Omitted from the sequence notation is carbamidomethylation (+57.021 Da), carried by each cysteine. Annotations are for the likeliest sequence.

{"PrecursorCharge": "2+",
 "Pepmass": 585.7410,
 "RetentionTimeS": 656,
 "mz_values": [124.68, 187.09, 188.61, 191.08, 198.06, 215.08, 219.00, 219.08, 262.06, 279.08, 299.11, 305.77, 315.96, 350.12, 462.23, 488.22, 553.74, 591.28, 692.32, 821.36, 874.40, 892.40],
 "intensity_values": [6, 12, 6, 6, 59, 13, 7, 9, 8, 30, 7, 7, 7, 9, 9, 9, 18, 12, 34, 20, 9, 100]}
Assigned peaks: internal M[Oxidation]A-CO 191.08 | b2-CH4SO 215.08 | internal M[Oxidation]A 219.08 | b2 279.08 | b3 350.12 | y4 462.23 | precursor-CH4SO++ 553.74 | y5 591.28 | y6 692.32 | y7 821.36 | y8 892.40
Sequence: MM[Oxidation]AETEEASR
Probability correct: 75%
Runners-up: M[Oxidation]MAETEEASR (prob. 25%)
The fragments leave the site open.
From protein: 26S proteasome non-ATPase regulatory subunit 2 (rpn-1, Q9GZH5)
Location: 376-385
Species: Caenorhabditis elegans
Observed mass: 1169.467 Da

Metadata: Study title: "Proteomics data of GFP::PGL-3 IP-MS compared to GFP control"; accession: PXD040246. Source organism: Caenorhabditis elegans. Digestion was done with trypsin. Spectra were acquired by HCD fragmentation; the instrument was Orbitrap Exploris 480.